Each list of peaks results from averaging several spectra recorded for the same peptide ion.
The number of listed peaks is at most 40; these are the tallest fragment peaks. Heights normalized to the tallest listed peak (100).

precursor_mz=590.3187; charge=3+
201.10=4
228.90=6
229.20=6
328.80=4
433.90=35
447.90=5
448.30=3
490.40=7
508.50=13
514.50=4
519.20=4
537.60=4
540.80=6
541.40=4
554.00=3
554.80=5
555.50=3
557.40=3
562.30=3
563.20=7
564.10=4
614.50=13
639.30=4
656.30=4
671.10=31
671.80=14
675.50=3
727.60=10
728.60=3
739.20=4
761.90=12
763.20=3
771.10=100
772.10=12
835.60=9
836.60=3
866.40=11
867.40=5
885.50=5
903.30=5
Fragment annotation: 448.30: y3 | 519.20: y4 | 656.30: y5 | 328.80: y5++ | 866.40: y7 | 433.90: y7++ | 490.40: y8++ | 540.80: y9++ | 614.50: y10++ | 671.10: y11++ | 727.60: y12++ | 771.10: y13++ | 835.60: y14++ | 229.20: b2 | 903.30: b8 | 639.30: y5-NH3 | 761.90: y13-H2O++ | 885.50: b8-H2O | 201.10: a2 | 867.40: y7 13C
Best hit: VESILM[+15.9949]TLPLHASWR
Posterior probability: 0.99
Chemical formula: C80H129N21O22S
Matched intensity: 72%
Backbone bonds with an ion: 11 of 14
Taxon: Schizosaccharomyces pombe

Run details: organism=Schizosaccharomyces pombe. Acquired with CID fragmentation. Low-resolution MS/MS; allow 0.5 m/z on fragment masses.